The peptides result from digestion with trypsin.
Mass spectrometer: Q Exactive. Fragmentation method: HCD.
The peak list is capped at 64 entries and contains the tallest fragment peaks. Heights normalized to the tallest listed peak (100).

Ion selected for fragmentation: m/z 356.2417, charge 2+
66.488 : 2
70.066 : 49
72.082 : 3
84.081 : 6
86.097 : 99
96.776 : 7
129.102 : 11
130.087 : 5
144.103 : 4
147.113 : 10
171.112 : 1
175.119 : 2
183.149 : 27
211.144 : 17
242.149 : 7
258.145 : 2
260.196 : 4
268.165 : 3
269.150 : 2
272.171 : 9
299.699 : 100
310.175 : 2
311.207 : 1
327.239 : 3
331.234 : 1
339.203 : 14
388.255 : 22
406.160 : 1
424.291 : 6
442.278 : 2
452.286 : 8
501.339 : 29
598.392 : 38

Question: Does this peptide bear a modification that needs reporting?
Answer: No, there is none to report.

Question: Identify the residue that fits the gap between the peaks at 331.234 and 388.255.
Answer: That is a gap of 57.021, so it matches glycine (G) (residue mass 57.021).

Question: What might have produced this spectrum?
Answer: LPLGALK, near certain

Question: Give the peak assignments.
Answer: 147.113 [y1 +K], 260.196 [y2 +L], 331.234 [y3 +A], 388.255 [y4 +G], 501.339 [y5 +L], 598.392 [y6 +P], 299.699 [y6^2+], 211.144 [b2 +LP], 452.286 [b5 +LGA], 129.102 [y1-18], 130.087 [y1-17], 183.149 [a2], 424.291 [a5], 171.112 [internal-LG], 242.149 [internal-LGA], 268.165 [internal-PLG], 339.203 [internal-PLGA], 70.066 [Imm-P], 84.081 [Imm-K-17], 86.097 [Imm-L/I]

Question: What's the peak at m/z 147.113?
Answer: Assignment for m/z 147.113: y1, i.e. the last residue (K), charge 1+.

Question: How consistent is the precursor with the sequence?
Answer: Using the theoretical m/z of 356.2418, one obtains an error of -0.3 ppm.

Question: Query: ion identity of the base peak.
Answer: m/z 299.699 is labelled y6^2+, which refers to the last 6 residues (PLGALK), charge 2+.

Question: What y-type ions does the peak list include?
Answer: y1, y2, y3, y4, y5 and y6.